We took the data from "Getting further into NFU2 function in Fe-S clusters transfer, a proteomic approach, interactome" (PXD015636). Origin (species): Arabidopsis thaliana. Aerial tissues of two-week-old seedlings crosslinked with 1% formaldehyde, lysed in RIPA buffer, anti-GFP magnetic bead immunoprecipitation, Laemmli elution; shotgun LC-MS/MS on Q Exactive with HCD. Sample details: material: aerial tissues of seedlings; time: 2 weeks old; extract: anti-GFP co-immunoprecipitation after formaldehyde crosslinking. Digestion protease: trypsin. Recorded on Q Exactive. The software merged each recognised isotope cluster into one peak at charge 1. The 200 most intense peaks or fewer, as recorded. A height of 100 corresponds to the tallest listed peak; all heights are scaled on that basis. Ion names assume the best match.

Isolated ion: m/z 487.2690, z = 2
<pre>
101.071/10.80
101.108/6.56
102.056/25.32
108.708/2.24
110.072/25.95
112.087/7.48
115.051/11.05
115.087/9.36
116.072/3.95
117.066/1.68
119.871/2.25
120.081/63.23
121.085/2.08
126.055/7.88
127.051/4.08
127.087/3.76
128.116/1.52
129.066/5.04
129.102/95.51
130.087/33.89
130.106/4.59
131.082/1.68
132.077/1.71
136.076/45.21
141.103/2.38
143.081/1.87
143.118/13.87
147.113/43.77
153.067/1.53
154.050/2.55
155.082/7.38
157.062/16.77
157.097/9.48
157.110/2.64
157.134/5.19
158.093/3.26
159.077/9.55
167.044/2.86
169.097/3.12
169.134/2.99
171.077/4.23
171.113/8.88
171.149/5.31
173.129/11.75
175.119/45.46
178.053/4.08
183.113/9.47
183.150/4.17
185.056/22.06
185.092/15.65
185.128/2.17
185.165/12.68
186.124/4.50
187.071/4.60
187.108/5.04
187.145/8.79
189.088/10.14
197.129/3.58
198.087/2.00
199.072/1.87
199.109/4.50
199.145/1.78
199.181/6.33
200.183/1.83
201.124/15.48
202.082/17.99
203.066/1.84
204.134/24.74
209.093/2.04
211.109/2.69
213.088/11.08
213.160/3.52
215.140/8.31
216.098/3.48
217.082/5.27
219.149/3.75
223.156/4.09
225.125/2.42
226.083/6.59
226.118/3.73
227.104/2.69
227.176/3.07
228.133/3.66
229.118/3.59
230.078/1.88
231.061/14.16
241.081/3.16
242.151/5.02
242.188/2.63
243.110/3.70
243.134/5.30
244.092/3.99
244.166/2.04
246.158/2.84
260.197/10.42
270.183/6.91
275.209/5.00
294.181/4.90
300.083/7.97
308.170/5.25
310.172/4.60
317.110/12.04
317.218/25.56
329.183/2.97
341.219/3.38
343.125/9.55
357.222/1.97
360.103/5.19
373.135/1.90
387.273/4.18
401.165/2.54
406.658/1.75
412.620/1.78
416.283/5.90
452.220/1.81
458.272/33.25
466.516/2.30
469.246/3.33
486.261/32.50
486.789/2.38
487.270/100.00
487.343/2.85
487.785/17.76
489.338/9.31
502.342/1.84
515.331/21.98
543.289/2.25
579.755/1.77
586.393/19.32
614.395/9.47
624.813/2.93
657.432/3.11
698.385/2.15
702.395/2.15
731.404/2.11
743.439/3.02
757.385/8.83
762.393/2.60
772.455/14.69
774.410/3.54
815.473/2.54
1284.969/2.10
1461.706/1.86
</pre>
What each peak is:
* 147.113 = y1 +K
* 204.134 = y2 +G
* 317.218 = y3 +L
* 416.283 = y4 +V
* 586.393 = y6 +GI
* 657.432 = y7 +A
* 772.455 = y8 +D
* 202.082 = b2 +SN
* 317.110 = b3 +D
* 129.102 = y1-18
* 130.087 = y1-17
* 186.124 = y2-18
* 187.108 = y2-17
* 185.056 = b2-17
* 300.083 = b3-17
* 487.270 = precursor(2+)
* 242.151 = int(AGI)
* 244.092 = int(DAG)
* 270.183 = int(GIV)
* 341.219 = int(AGIV)
* 101.108 = Imm-K
* 130.106 = y1-18 iso1
Peptide: SNDAGIVLGK
Chance of being right: 0.99
Calculated monoisotopic mass: 972.5240 Da | Order taken from the database: S1-N2, G5-I6